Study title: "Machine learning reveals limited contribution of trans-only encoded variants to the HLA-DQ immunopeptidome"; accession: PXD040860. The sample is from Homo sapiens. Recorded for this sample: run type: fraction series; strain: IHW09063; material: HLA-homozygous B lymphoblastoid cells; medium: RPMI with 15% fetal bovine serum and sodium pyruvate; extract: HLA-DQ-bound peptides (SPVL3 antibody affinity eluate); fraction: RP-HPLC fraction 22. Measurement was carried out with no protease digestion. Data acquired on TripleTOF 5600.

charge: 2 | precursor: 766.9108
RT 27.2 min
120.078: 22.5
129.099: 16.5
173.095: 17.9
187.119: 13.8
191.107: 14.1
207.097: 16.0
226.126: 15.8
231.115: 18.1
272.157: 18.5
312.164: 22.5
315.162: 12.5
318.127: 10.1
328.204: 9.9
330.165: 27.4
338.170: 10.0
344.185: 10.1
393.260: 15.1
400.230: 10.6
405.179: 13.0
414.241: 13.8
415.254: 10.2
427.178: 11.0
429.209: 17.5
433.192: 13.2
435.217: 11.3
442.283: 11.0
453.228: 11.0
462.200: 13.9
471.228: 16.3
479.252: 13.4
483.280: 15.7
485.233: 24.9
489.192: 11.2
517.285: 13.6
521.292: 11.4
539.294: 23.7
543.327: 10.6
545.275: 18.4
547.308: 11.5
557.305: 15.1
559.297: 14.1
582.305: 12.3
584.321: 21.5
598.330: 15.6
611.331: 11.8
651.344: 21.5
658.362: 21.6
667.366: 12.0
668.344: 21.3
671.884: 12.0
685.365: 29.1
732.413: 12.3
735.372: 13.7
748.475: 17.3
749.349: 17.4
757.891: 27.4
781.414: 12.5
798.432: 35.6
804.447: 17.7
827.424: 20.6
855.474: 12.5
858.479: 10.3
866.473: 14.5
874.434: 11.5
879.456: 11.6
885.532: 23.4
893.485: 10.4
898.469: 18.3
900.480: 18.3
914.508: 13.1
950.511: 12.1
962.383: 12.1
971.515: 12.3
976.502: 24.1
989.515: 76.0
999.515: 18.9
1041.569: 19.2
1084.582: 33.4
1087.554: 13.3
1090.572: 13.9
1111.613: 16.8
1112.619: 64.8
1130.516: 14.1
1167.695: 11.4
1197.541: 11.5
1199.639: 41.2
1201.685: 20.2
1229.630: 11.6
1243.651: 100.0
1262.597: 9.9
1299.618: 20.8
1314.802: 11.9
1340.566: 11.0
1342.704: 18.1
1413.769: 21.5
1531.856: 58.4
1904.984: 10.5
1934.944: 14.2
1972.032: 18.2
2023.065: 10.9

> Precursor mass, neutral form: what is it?
1531.807 Da, from (m/z − 1.00728) × 2.

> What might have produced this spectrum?
LTDLNQIKDAMVAT 99%

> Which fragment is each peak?
mz,ion
191.107,y2+
735.372,y7+
976.502,y9+
1090.572,y10+
330.165,b3+
557.305,b5+
685.365,b6+
798.432,b7+
1041.569,b9+
521.292,b9++
1112.619,b10+
1243.651,b11+
1342.704,b12+
671.884,b12++
1413.769,b13+
173.095,y2-H2O+
272.157,y3-H2O+
651.344,y12-NH3++
312.164,b3-H2O+
539.294,b5-H2O+
667.366,b6-H2O+
668.344,b6-NH3+
781.414,b7-NH3+
757.891,parent-H2O++
471.228,internal DLNQ

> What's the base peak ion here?
m/z 1243.651 is due to b11+, that is, the first 11 residues (LTDLNQIKDAM), charge 1+.

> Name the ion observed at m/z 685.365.
m/z 685.365 represents b6+, namely the first 6 residues (LTDLNQ), charge 1+.

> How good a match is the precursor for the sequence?
Referenced to the computed m/z of 766.9031, the error is +10.1 ppm.

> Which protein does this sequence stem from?
T-cell immunomodulatory protein (ITFG1, Q8TB96), residues 387 to 400.